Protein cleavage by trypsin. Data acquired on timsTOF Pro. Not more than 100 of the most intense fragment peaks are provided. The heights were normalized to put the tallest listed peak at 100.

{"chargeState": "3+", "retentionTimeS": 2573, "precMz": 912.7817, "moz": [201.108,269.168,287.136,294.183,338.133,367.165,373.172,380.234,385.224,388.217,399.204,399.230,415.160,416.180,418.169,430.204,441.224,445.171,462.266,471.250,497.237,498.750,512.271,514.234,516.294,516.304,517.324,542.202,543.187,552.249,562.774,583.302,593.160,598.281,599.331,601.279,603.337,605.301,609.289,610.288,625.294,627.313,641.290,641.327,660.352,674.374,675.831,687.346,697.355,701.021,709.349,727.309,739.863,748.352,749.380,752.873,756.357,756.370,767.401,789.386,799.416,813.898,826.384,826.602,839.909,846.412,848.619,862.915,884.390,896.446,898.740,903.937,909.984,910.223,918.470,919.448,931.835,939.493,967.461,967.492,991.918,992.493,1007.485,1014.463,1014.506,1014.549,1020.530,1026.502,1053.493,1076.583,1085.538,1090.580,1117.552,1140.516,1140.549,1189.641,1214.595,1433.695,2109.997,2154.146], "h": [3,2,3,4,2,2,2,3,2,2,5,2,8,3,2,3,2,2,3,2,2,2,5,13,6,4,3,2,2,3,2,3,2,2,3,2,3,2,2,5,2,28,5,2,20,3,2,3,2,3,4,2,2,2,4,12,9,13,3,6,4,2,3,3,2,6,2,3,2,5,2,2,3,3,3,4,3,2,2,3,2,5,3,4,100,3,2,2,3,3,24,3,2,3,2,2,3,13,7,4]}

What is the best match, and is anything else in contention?
#1 DPMAVIEPEASPLTAEAPAGEGSPMLR	very strong

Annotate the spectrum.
[(373.17, "internal-TAEA"), (399.20, "internal-PMAV"), (415.16, "b4"), (498.75, "y10-H2O(2+)"), (512.27, "internal-PLTAE"), (514.23, "b5"), (516.29, "y4"), (603.34, "y5"), (627.31, "b6"), (641.33, "internal-PMAVIE"), (660.35, "y6"), (756.36, "b7"), (789.39, "y7"), (846.41, "y8"), (1014.51, "y10"), (1053.49, "b10"), (1085.54, "y11"), (1140.52, "b11"), (1214.60, "y12"), (1433.70, "b14-H2O"), (2110.00, "y21")]

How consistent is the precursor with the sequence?
A theoretical m/z of 912.7788 puts the error at +3.2 ppm.

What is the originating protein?
DUF4167 domain-containing protein (CCNA_00920, A0A0H3C6N5), residues 275 to 301.

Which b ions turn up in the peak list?
b4, b5, b6, b7, b10 and b11.